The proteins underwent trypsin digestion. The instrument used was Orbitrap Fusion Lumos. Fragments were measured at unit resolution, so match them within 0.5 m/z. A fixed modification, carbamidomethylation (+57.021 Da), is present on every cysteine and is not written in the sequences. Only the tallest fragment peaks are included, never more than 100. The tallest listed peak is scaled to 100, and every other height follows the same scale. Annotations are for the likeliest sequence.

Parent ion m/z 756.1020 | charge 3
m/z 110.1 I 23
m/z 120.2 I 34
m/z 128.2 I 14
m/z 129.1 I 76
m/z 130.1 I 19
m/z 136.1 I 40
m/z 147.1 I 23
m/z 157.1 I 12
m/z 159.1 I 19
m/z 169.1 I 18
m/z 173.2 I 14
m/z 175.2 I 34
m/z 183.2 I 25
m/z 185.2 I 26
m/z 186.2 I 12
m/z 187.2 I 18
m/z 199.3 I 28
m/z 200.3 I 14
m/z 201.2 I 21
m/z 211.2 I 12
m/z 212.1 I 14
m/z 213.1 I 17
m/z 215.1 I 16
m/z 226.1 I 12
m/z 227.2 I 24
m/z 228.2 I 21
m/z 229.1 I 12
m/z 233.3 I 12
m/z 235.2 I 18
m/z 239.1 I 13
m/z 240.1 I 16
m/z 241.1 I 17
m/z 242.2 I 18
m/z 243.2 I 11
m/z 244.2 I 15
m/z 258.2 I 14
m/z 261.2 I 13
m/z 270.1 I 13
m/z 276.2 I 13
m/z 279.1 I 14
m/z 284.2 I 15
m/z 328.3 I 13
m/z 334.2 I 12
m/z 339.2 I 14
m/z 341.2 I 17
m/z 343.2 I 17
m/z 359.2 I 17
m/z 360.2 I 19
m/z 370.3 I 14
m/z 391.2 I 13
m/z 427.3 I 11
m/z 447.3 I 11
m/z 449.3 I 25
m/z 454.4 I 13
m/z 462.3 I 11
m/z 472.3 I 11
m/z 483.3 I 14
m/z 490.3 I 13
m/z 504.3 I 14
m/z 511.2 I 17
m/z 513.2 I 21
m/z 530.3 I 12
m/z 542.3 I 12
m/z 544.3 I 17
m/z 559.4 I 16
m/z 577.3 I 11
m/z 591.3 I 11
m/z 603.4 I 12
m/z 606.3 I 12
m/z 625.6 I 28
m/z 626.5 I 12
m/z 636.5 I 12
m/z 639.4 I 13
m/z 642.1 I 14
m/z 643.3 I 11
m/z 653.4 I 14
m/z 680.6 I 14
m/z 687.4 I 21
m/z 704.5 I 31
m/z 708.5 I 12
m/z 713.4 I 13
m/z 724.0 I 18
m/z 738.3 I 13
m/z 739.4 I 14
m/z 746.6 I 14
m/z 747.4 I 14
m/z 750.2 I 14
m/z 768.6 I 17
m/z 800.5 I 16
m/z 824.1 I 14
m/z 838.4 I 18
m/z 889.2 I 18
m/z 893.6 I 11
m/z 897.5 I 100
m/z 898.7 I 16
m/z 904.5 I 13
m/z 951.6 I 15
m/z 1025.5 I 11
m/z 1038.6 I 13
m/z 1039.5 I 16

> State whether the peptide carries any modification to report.
No, there is none to report.

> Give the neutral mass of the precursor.
A neutral mass of 2265.284 Da follows from (m/z − 1.00728) × 3.

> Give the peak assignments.
- 175.2: y1
- 559.4: y5
- 687.4: y6
- 800.5: y7
- 897.5: y8
- 704.5: y13^2
- 768.6: y14^2
- 889.2: y16^2
- 129.1: b2
- 343.2: b4
- 490.3: b5
- 603.4: b6
- 157.1: y1-H2O
- 542.3: y5-NH3
- 472.3: b5-H2O
- 120.2: F immonium
- 898.7: y8 iso1

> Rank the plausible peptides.
GAVDFLQKPVSVKPLQAALER [high]

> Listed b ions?
b2, b4, b5 and b6.

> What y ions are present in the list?
y1, y5, y6, y7, y8, y13, y14 and y16.